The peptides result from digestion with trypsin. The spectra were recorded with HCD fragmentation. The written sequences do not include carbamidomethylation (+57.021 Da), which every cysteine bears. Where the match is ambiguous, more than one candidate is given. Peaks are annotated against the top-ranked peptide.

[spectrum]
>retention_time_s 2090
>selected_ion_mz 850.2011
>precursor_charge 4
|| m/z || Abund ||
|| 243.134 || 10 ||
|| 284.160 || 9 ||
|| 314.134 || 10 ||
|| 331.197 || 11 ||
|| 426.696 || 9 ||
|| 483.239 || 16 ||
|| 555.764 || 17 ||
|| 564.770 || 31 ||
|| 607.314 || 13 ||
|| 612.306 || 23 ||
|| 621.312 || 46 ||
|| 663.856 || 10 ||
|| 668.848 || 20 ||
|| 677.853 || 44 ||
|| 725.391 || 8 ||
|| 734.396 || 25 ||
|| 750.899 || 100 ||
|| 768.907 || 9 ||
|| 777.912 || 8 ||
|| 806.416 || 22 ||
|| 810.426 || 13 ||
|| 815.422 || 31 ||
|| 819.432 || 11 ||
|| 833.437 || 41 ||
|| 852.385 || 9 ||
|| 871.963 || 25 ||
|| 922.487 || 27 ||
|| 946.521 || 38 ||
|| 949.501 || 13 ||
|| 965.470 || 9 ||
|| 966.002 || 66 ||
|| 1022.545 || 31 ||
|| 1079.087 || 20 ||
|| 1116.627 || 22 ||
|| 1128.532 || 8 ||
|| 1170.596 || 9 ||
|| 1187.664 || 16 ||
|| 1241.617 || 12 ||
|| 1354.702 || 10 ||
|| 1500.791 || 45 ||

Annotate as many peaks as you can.
m/z 331.197: y3
m/z 833.437: y8
m/z 946.521: y9
m/z 1116.627: y11
m/z 1187.664: y12
m/z 1500.791: y15
m/z 750.899: y15(2+)
m/z 815.422: y16(2+)
m/z 871.963: y17(2+)
m/z 922.487: y18(2+)
m/z 966.002: y19(2+)
m/z 1022.545: y20(2+)
m/z 1079.087: y21(2+)
m/z 243.134: b2
m/z 852.385: b7
m/z 426.696: b7(2+)
m/z 965.470: b8
m/z 483.239: b8(2+)
m/z 1128.532: b9
m/z 564.770: b9(2+)
m/z 1241.617: b10
m/z 621.312: b10(2+)
m/z 1354.702: b11
m/z 677.853: b11(2+)
m/z 734.396: b12(2+)
m/z 777.912: b13(2+)
m/z 949.501: b16(2+)
m/z 806.416: y16-18(2+)
m/z 555.764: b9-18(2+)
m/z 612.306: b10-18(2+)
m/z 668.848: b11-18(2+)
m/z 725.391: b12-18(2+)
m/z 768.907: b13-18(2+)
m/z 819.432: b14-18(2+)
m/z 314.134: int. PTD

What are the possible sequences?
EIDKNDHLYILLSTLEPTDAGILGTTKDSPK (0.98)

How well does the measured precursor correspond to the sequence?
The calculated m/z comes out at 850.1989, for an error of +2.6 ppm.

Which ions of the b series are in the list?
b2, b7, b8, b9, b10, b11, b12, b13 and b16.